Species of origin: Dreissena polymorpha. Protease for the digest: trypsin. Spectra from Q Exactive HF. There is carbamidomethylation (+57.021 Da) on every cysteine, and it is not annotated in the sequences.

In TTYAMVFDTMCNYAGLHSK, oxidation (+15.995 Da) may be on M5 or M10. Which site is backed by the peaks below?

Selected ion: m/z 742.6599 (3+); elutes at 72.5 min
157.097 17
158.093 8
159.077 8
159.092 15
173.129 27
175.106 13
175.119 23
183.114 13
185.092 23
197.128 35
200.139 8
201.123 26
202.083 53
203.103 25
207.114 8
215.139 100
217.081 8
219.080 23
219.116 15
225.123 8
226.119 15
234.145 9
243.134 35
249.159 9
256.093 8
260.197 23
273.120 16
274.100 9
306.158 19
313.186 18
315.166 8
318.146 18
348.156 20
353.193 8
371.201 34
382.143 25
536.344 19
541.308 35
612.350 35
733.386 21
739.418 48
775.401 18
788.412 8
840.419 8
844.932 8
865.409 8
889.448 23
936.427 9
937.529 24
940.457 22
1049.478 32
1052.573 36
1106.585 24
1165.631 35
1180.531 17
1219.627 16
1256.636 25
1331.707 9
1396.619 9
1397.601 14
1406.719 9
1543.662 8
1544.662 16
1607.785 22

Take y10 at 1180.531, y12 at 1396.619 and y13 at 1543.662: this evidence fits M5 and not M10. Site: M5. Peptide: TTYAM(+15.99)VFDTMCNYAGLHSK.

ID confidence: 98%
Fragment ions: [(612.350, "y6"), (541.308, "y5"), (371.201, "y3"), (1049.478, "y9"), (203.103, "b2"), (382.143, "int(YAM(+15.99))"), (185.092, "b2-H2O"), (889.448, "y8"), (348.156, "b3-H2O"), (318.146, "int(AM(+15.99)V)"), (775.401, "y7"), (1180.531, "y10"), (175.106, "a2"), (234.145, "y2"), (1396.619, "y12"), (1543.662, "y13"), (353.193, "y3-H2O")]